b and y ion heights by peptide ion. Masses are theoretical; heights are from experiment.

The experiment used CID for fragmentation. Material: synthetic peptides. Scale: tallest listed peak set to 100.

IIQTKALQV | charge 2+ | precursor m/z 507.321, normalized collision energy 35
* 227.175	23 [b2]
* 246.145	10 [y2]
* 355.234	7 [b3]
* 359.229	7 [y3]
* 384.753	10 [b7++]
* 394.237	23 [y7++]
* 430.266	17 [y4]
* 448.782	100 [b8++]
* 450.779	53 [y8++]
* 456.282	27 [b4]
* 558.361	7 [y5]
* 584.377	7 [b5]
* 655.414	3 [b6]
* 659.409	7 [y6]
* 768.498	17 [b7]
* 787.467	23 [y7]
* 896.556	10 [b8]

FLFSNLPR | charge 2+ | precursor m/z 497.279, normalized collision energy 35
* 261.160	37 [b2]
* 272.172	20 [y2]
* 367.203	10 [y6++]
* 385.256	6 [y3]
* 408.228	9 [b3]
* 423.745	3 [y7++]
* 586.331	23 [y5]
* 609.303	2 [b5]
* 722.387	7 [b6]
* 733.399	100 [y6]
* 846.483	1 [y7]

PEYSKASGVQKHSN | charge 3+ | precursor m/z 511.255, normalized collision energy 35
* 220.093	3 [y2]
* 227.103	13 [b2]
* 338.669	4 [b6++]
* 357.152	7 [y3]
* 385.201	2 [y7++]
* 390.166	4 [b3]
* 428.717	4 [y8++]
* 460.230	4 [b9++]
* 464.236	4 [y9++]
* 477.198	2 [b4]
* 485.247	6 [y4]
* 524.259	1 [b10++]
* 528.283	5 [y10++]
* 571.799	13 [y11++]
* 588.306	9 [b11++]
* 605.293	5 [b5]
* 613.305	7 [y5]
* 653.331	100 [y12++]
* 656.836	4 [b12++]
* 676.330	2 [b6]
* 700.352	12 [b13++]
* 717.852	36 [y13++]
* 769.395	3 [y7]
* 856.427	2 [y8]
* 919.452	2 [b9]
* 927.464	1 [y9]
* 1047.510	1 [b10]

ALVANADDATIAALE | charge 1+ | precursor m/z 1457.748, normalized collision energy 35
* 540.314	3 [b6]
* 655.341	3 [b7]
* 688.388	1 [y7]
* 770.368	6 [b8]
* 841.405	10 [b9]
* 942.453	19 [b10]
* 1055.537	40 [b11]
* 1103.521	2 [y11]
* 1126.574	40 [b12]
* 1174.559	2 [y12]
* 1197.611	73 [b13]
* 1273.627	1 [y13]
* 1310.695	100 [b14]
* 1386.711	2 [y14]

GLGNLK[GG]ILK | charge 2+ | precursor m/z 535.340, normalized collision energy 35
* 171.113	8 [b2]
* 228.134	5 [b3]
* 260.197	28 [y2]
* 308.213	2 [y4++]
* 342.177	8 [b4]
* 364.755	2 [y5++]
* 373.281	35 [y3]
* 405.745	82 [b7++]
* 421.777	15 [y6++]
* 450.287	100 [y7++]
* 455.261	19 [b5]
* 462.287	2 [b8++]
* 506.829	91 [y8++]
* 615.419	77 [y4]
* 697.399	34 [b6]
* 728.503	34 [y5]
* 810.483	34 [b7]
* 842.546	19 [y6]
* 899.567	51 [y7]
* 923.567	84 [b8]

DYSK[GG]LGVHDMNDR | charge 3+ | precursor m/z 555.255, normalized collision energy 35
* 175.119	2 [y1]
* 279.098	8 [b2]
* 366.130	2 [b3]
* 394.161	11 [y6++]
* 404.189	2 [y3]
* 443.695	7 [y7++]
* 472.206	27 [y8++]
* 507.754	2 [b8++]
* 528.748	36 [y9++]
* 535.229	5 [y4]
* 608.267	2 [b4]
* 650.256	34 [y5]
* 693.333	100 [y11++]
* 721.352	4 [b5]
* 745.322	5 [b12++]
* 774.865	1 [y12++]
* 787.315	3 [y6]
* 877.441	1 [b7]
* 943.405	1 [y8]
* 1056.489	1 [y9]

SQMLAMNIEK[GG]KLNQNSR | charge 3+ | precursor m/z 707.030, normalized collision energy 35
* 216.098	17 [b2]
* 262.151	2 [y2]
* 347.138	17 [b3]
* 366.193	1 [y6++]
* 376.194	4 [y3]
* 430.241	5 [y7++]
* 460.222	6 [b4]
* 504.252	9 [y4]
* 531.260	6 [b5]
* 551.310	11 [y8++]
* 615.831	12 [y9++]
* 618.295	24 [y5]
* 630.807	3 [b10++]
* 662.300	7 [b6]
* 672.373	16 [y10++]
* 694.855	14 [b11++]
* 729.395	29 [y11++]
* 731.379	10 [y6]
* 751.397	14 [b12++]
* 776.343	2 [b7]
* 794.915	35 [y12++]
* 808.418	9 [b13++]
* 830.433	71 [y13++]
* 859.474	5 [y7]
* 872.448	6 [b14++]
* 886.975	71 [y14++]
* 889.427	7 [b8]
* 929.469	4 [b15++]
* 952.496	100 [y15++]
* 972.985	3 [b16++]
* 1018.470	1 [b9]
* 1101.612	2 [y8]
* 1260.608	2 [b10]

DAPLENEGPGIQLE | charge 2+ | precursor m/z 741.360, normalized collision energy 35
* 261.145	11 [y2]
* 284.124	3 [b3]
* 389.203	22 [y3]
* 397.208	8 [b4]
* 502.287	4 [y4]
* 526.251	39 [b5]
* 559.309	3 [y5]
* 640.294	15 [b6]
* 656.361	25 [y6]
* 713.383	100 [y7]
* 769.336	38 [b7]
* 826.358	16 [b8]
* 842.425	16 [y8]
* 923.411	2 [b9]
* 956.468	59 [y9]
* 980.432	5 [b10]
* 1085.511	15 [y10]
* 1093.516	44 [b11]
* 1221.575	30 [b12]
* 1334.659	7 [b13]

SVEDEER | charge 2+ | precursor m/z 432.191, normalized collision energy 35
* 175.119	2 [y1]
* 187.108	27 [b2]
* 304.162	4 [y2]
* 316.150	5 [b3]
* 339.140	3 [y5++]
* 388.675	1 [y6++]
* 548.231	14 [y4]
* 560.220	1 [b5]
* 677.274	100 [y5]

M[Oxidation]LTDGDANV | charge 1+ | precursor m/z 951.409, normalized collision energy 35
* 362.174	6 [b3]
* 418.193	1 [y4]
* 475.215	7 [y5]
* 477.201	21 [b4]
* 534.223	6 [b5]
* 590.242	28 [y6]
* 649.250	61 [b6]
* 691.289	57 [y7]
* 720.287	67 [b7]
* 804.373	2 [y8]
* 834.330	100 [b8]

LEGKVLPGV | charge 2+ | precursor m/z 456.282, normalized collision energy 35
* 175.108	2 [y2]
* 243.134	38 [b2]
* 272.160	51 [y3]
* 369.231	6 [b7++]
* 385.245	4 [y4]
* 397.742	9 [b8++]
* 399.740	1 [y8++]
* 428.250	4 [b4]
* 527.319	3 [b5]
* 612.408	2 [y6]
* 640.403	53 [b6]
* 669.429	100 [y7]
* 737.456	4 [b7]
* 794.477	5 [b8]
* 798.472	9 [y8]

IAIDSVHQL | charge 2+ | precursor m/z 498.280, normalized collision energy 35
* 185.128	37 [b2]
* 260.160	3 [y2]
* 298.213	10 [b3]
* 397.219	27 [y3]
* 406.219	32 [y7++]
* 413.239	13 [b4]
* 432.732	14 [b8++]
* 441.738	2 [y8++]
* 583.320	21 [y5]
* 599.340	5 [b6]
* 698.347	61 [y6]
* 736.399	4 [b7]
* 811.431	100 [y7]
* 864.457	3 [b8]
* 882.468	15 [y8]

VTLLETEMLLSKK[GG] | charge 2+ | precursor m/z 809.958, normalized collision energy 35
* 261.156	45 [y1]
* 314.207	8 [b3]
* 389.251	47 [y2]
* 417.249	17 [y6++]
* 427.292	13 [b4]
* 476.283	100 [y3]
* 532.294	47 [y8++]
* 556.334	15 [b5]
* 589.367	88 [y4]
* 596.816	11 [y9++]
* 653.358	20 [y10++]
* 657.382	18 [b6]
* 679.884	21 [b12++]
* 702.451	62 [y5]
* 709.900	45 [y11++]
* 760.424	23 [y12++]
* 786.424	27 [b7]
* 833.491	46 [y6]
* 917.465	26 [b8]
* 962.534	27 [y7]
* 1030.549	44 [b9]
* 1063.582	52 [y8]
* 1143.633	34 [b10]
* 1192.624	45 [y9]
* 1230.665	24 [b11]
* 1305.708	12 [y10]
* 1358.760	10 [b12]
* 1418.792	3 [y11]

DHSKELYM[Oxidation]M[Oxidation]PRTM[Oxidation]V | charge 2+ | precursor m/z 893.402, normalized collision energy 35
* 253.093	2 [b2]
* 340.125	4 [b3]
* 468.220	4 [b4]
* 522.270	1 [y4]
* 595.274	1 [y9++]
* 597.263	5 [b5]
* 619.323	21 [y5]
* 632.770	1 [b10++]
* 710.347	17 [b6]
* 723.843	6 [y11++]
* 761.345	3 [b12++]
* 766.359	12 [y6]
* 767.359	27 [y12++]
* 834.863	14 [b13++]
* 835.889	100 [y13++]
* 873.410	14 [b7]
* 913.394	12 [y7]
* 1020.445	9 [b8]
* 1076.457	20 [y8]
* 1167.481	11 [b9]
* 1189.541	16 [y9]
* 1318.584	16 [y10]
* 1446.679	5 [y11]
* 1533.711	4 [y12]